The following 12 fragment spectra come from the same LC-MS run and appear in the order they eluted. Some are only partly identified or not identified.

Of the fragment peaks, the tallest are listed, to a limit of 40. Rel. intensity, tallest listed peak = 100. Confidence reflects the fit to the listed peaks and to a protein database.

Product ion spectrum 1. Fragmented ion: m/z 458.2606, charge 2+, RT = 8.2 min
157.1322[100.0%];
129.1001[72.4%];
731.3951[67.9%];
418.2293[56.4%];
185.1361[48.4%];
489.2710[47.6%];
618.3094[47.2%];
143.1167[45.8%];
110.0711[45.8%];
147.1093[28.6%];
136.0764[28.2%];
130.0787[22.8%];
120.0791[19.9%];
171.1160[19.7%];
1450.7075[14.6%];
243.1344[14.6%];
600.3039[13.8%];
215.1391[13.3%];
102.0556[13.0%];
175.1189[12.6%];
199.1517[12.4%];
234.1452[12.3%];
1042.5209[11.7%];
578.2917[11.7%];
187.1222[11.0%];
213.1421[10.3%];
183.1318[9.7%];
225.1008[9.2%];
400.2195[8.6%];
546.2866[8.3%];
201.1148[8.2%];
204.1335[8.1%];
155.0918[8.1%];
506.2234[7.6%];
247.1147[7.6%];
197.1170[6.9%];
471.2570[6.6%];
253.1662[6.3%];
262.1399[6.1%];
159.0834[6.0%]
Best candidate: AIIEAPSSK
Conf.: 98%
Mods: none
Monoisotopic mass: 914.5073 Da
Observed mass: 914.507 Da
Ions assigned: 157.13 (a2); 731.40 (y7); 418.23 (y4); 489.27 (y5); 618.31 (y6); 600.30 (y6-H2O); 102.06 (imm E); 234.15 (y2); 400.22 (y4-H2O); 471.26 (y5-H2O)

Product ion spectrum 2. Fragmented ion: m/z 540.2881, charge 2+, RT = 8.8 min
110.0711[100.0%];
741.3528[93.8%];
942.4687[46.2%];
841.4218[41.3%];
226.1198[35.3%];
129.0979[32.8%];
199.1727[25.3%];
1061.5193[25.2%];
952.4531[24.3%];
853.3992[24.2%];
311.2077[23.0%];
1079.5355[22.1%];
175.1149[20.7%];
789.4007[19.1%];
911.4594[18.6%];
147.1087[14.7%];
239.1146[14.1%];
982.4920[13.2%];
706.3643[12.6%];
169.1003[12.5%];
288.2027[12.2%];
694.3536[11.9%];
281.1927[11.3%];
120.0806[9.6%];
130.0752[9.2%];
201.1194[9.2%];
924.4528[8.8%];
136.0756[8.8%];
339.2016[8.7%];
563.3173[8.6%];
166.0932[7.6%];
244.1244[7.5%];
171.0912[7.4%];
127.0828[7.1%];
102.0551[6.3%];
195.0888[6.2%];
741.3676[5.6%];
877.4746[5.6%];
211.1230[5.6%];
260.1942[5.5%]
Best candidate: LLM[Oxidation]STEEIK
Conf.: 30%
Other contenders: LIM[Oxidation]STEEIK (30%); something else (40%)
I/L variants: identical fragment masses.
Observed mass: 1078.562 Da
Ions assigned for the first candidate: 853.40 (y7); 789.40 (y7-CH4SO); 706.36 (y6); 102.06 (imm E); 260.19 (y2)

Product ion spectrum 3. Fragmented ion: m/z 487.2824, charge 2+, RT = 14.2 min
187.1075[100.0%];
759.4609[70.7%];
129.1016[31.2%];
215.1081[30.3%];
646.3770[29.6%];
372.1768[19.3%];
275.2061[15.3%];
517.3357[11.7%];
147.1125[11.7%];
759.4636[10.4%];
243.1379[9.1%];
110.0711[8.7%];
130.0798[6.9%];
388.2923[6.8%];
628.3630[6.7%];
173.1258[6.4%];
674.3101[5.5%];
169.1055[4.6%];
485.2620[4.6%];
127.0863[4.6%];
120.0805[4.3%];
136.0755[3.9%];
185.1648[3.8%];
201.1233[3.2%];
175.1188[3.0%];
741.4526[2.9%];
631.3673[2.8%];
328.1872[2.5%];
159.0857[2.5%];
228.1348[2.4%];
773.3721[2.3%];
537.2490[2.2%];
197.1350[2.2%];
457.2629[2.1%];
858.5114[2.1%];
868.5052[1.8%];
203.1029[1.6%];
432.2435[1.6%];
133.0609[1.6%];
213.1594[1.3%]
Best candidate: DVLEEIKK
Conf.: 98%
Mods: none
Monoisotopic mass: 972.5492 Da
Observed mass: 972.550 Da
Ions assigned: 187.11 (a2); 759.46 (y6); 129.10 (y1-H2O); 646.38 (y5); 372.18 (internal-LEE); 275.21 (y2); 517.34 (y4); 147.11 (y1); 388.29 (y3); 628.36 (y5-H2O); 485.26 (internal-LEEI); 185.16 (internal-VL-CO); 741.45 (y6-H2O); 328.19 (b3); 213.16 (internal-VL)

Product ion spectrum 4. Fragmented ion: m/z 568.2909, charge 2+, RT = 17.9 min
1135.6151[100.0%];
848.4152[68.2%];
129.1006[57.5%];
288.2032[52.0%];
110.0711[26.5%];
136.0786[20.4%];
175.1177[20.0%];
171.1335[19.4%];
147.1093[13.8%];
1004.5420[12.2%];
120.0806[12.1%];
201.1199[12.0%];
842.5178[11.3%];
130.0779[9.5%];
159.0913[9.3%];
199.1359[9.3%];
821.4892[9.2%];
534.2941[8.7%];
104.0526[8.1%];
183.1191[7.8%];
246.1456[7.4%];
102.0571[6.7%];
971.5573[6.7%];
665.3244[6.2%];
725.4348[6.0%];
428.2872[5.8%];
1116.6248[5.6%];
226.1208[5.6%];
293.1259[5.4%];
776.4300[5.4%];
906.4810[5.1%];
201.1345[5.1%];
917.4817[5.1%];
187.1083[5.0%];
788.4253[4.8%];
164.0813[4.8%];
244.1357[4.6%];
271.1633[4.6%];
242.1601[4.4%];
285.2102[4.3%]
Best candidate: no peptide assigned
Observed mass: 1134.567 Da

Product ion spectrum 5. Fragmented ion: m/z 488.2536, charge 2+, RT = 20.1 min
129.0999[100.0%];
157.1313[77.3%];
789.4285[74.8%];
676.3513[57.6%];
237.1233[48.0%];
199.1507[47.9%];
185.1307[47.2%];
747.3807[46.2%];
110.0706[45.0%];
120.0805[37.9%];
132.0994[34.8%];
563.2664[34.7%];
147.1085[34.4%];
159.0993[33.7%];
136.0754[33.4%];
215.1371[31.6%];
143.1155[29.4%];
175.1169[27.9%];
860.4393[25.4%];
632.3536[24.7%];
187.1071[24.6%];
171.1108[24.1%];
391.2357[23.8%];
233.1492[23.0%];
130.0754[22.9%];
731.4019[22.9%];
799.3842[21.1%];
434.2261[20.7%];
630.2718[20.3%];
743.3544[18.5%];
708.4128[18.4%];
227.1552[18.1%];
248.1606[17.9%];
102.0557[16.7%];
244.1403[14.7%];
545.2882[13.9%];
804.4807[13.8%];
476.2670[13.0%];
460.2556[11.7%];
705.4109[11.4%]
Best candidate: ADKGEELTL
Conf.: 70%
Other contenders: something else (30%)
Observed mass: 974.493 Da
Ions assigned: 789.43 (y7); 132.10 (y1); 215.14 (y2-H2O); 233.15 (y2); 630.27 (b6); 743.35 (b7); 102.06 (imm E)

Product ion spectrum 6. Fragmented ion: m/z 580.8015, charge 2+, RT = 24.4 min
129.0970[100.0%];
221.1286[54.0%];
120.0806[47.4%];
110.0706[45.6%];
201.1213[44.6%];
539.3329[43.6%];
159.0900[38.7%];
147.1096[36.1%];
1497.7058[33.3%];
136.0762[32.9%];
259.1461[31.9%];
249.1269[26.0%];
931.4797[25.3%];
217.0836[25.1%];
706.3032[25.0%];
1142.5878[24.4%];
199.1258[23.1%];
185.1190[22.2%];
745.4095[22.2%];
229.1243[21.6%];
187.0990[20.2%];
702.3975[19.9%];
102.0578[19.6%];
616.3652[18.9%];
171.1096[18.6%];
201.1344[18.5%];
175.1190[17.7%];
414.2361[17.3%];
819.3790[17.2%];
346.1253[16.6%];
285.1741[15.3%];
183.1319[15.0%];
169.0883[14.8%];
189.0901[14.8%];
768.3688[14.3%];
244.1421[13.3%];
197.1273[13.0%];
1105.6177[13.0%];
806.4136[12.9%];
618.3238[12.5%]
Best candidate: QTWEIQVEK
Conf.: 80%
Other contenders: something else (20%)
Observed mass: 1159.588 Da
Ions assigned: 159.09 (imm W); 931.48 (y7); 745.41 (y6); 616.37 (y5); 768.37 (b6-H2O)

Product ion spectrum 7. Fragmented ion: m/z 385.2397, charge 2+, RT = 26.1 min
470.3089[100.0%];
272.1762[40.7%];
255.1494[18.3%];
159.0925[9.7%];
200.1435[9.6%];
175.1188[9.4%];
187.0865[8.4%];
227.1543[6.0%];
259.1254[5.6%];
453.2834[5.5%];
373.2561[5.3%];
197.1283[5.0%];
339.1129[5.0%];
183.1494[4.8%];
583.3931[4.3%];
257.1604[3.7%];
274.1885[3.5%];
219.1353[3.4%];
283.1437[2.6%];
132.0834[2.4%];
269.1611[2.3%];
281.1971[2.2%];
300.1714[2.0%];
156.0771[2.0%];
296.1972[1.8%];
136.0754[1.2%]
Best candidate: unknown
Observed mass: 768.465 Da

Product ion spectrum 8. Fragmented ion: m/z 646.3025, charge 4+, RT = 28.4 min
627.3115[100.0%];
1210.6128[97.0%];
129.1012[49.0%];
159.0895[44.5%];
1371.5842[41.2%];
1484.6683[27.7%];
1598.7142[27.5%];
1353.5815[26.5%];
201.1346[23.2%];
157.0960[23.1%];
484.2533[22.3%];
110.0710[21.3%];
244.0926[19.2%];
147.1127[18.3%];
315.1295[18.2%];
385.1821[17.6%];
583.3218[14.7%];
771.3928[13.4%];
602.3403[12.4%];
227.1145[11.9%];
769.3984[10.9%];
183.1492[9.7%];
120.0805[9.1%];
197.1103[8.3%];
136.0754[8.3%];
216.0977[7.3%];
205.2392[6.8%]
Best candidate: unidentified
Observed mass: 2581.181 Da

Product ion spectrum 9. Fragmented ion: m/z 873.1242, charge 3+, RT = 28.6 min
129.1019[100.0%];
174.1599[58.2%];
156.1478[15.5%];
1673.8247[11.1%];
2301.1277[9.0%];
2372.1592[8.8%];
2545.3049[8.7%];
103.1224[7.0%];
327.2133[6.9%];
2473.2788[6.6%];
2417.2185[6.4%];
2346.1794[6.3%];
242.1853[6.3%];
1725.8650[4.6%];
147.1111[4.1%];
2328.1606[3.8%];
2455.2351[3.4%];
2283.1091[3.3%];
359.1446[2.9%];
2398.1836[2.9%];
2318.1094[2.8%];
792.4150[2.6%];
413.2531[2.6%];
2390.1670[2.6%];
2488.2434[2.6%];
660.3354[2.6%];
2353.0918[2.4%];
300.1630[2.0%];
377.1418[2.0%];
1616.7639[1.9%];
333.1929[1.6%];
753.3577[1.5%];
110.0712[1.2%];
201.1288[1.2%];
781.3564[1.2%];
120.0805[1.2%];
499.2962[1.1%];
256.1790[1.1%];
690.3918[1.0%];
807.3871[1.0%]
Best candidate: unknown
Observed mass: 2616.351 Da

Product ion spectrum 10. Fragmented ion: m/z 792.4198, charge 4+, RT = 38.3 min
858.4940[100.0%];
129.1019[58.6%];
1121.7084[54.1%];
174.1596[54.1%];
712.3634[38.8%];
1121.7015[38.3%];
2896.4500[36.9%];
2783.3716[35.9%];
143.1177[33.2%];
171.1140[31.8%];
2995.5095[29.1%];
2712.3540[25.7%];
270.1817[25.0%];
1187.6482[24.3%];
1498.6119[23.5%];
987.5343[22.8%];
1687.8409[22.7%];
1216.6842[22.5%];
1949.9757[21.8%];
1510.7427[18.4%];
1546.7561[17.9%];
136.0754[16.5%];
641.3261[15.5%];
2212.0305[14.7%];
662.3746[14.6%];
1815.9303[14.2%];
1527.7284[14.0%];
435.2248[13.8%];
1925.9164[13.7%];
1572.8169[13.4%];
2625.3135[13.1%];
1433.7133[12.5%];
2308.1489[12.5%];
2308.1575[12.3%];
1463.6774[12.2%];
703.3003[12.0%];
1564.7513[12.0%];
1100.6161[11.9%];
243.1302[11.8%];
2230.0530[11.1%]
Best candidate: unassigned
Observed mass: 3165.650 Da

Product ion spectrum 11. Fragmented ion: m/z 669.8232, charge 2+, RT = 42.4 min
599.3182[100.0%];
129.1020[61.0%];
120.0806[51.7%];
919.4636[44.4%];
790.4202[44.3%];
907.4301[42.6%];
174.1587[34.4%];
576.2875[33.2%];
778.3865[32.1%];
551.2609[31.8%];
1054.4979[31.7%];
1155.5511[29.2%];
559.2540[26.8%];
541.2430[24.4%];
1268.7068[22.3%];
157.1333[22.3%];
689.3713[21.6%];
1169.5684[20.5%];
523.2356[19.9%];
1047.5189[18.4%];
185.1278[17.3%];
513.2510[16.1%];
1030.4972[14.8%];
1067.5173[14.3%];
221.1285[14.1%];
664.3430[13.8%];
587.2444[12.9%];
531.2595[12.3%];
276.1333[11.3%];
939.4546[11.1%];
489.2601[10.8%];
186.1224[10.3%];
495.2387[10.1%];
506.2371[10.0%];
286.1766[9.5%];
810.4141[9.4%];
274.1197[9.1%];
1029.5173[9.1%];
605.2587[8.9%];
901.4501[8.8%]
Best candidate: GSFQETLSGWAR
Conf.: 99%
Mods: none
Monoisotopic mass: 1337.6364 Da
Observed mass: 1337.632 Da
Ions assigned: 120.08 (imm F); 919.46 (y8); 790.42 (y7); 576.29 (y5); 689.37 (y6); 1047.52 (y9); 1030.50 (y9-NH3); 489.26 (y4); 274.12 (b3-H2O); 1029.52 (y9-H2O); 901.45 (y8-H2O)

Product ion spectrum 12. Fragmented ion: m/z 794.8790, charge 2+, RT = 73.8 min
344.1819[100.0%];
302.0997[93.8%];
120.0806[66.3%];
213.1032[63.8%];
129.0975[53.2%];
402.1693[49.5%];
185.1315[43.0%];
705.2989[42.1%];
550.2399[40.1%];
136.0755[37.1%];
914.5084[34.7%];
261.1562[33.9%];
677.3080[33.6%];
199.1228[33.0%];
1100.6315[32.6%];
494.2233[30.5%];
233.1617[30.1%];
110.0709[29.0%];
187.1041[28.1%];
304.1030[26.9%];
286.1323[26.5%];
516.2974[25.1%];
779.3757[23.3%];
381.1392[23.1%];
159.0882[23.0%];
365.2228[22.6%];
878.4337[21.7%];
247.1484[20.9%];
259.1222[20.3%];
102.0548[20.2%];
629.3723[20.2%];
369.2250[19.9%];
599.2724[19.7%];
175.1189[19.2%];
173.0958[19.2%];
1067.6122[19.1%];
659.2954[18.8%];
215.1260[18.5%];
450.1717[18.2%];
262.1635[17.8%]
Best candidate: not identified
Observed mass: 1587.743 Da

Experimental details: Protein digestion was performed with trypsin.